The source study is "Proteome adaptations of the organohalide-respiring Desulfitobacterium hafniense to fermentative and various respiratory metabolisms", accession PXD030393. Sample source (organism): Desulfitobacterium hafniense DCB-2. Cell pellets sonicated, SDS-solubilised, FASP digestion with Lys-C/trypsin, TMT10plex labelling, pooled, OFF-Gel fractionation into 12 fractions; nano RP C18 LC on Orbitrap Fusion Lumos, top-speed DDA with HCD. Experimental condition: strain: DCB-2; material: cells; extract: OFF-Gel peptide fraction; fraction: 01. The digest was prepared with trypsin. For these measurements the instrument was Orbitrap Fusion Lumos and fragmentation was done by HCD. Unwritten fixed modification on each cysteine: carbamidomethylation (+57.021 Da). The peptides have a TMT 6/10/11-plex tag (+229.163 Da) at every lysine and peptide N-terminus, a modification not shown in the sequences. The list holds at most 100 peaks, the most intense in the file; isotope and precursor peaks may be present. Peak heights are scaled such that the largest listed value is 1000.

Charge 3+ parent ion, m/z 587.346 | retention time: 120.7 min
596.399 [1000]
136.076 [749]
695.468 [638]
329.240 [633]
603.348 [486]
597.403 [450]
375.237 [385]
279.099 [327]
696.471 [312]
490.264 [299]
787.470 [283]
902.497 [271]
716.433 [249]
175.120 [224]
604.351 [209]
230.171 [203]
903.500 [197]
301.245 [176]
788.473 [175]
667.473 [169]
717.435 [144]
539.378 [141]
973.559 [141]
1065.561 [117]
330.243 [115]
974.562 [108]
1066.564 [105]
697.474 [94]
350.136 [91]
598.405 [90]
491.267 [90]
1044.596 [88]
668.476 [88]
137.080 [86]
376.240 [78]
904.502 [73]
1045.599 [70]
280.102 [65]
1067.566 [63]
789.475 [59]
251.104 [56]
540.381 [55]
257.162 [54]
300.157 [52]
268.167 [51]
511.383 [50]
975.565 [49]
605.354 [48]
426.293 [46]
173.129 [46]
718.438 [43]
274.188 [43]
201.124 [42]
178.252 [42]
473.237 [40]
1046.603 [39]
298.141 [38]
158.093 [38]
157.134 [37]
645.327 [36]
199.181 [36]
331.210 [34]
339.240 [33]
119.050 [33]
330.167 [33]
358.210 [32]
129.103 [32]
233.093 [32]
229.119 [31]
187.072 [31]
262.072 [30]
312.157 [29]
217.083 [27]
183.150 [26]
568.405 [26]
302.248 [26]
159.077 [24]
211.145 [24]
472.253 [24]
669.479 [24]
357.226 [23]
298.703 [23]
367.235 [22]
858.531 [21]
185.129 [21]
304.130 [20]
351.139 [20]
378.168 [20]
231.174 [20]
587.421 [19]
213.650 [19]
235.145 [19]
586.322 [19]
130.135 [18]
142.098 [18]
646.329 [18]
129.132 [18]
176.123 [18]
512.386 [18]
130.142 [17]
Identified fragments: reporter ion 129.132, reporter ion 130.135, reporter ion 130.142, Imm-Y 136.076, Imm-Y M+1 137.080, internal AL-CO 157.134, y1-NH3 158.093, internal DA-CO 159.077, internal TV-CO 173.129, y1 175.120, y1 M+1 176.123, internal PL-CO 183.150, internal AL 185.129, internal DA 187.072, internal TV 201.124, internal PL 211.145, internal DT 217.083, internal ID 229.119, intact tag 230.171, intact tag M+1 231.174, internal YD-CO 251.104, y2-NH3 257.162, internal PLG 268.167, y2 274.188, internal YD 279.099, internal YD M+1 280.102, internal DAL 300.157, a1 301.245, a1 M+1 302.248, internal IDT-H2O 312.157, b1 329.240, internal IDT 330.167, b1 M+1 330.243, internal YDA 350.136, internal YDA M+1 351.139, y3-H2O 357.226, y3-NH3 358.210, internal PLGV 367.235, y3 375.237, y3 M+1 376.240, internal VYD 378.168, b2 426.293, y4-H2O 472.253, y4-NH3 473.237, y4 490.264, y4 M+1 491.267, a3 511.383, a3 M+1 512.386, b3 539.378, b3 M+1 540.381, a4 568.405, b4 596.399, b4 M+1 597.403, b4 M+2 598.405, y5 603.348, y5 M+1 604.351, y5 M+2 605.354, internal PLGVYD 645.327, internal PLGVYD M+1 646.329, a5 667.473, a5 M+1 668.476, a5 M+2 669.479, b5 695.468, b5 M+1 696.471, b5 M+2 697.474, y6 716.433, y6 M+1 717.435, y6 M+2 718.438, y7 787.470, y7 M+1 788.473, y7 M+2 789.475, b6 858.531, y8 902.497, y8 M+1 903.500, y8 M+2 904.502, b7 973.559, b7 M+1 974.562, b7 M+2 975.565, b8 1044.596, b8 M+1 1045.599, b8 M+2 1046.603, y9 1065.561, y9 M+1 1066.564, y9 M+2 1067.566
Rank 1: VPLGVYDALIDTVR, probability 0.99
Matched intensity: 96% | Bond coverage: 13 of 13 | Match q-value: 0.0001 | Protein match: Oligopeptidase F (Dhaf_3050, B8G012) | Residues: 266-279 | Species: Desulfitobacterium hafniense | Order not fixed by the main ion series: none